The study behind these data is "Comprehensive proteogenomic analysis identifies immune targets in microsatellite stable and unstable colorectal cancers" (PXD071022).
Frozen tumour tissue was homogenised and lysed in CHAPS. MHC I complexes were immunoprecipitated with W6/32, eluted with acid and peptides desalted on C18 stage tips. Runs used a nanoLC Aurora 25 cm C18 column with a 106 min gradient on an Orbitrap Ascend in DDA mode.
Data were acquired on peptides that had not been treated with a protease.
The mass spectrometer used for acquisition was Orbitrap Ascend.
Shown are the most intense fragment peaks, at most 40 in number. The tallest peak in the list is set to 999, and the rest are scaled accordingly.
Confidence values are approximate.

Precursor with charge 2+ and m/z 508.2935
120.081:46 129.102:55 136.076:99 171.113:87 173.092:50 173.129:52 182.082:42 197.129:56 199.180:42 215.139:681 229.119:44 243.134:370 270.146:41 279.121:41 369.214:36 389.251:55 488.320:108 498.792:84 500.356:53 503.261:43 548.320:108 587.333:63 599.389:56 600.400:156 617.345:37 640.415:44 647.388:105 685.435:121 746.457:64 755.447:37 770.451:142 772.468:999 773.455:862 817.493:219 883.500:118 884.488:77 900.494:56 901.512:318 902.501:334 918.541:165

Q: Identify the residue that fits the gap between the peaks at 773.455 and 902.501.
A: The peaks are 129.046 apart, matching glutamate (E) with residue mass 129.043.

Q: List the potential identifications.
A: LEGDIVRTI
How sure: firm
Also possible: none

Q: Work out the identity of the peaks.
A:
* 215.139 = a_2+
* 229.119 = internal DI
* 243.134 = b_2+
* 389.251 = y_3+
* 488.320 = y_4+
* 755.447 = y_7-H2O+
* 773.455 = y_7+
* 884.488 = b_8+
* 902.501 = y_8+

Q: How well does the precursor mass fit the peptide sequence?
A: Calc. m/z 508.2928, error +1.5 ppm.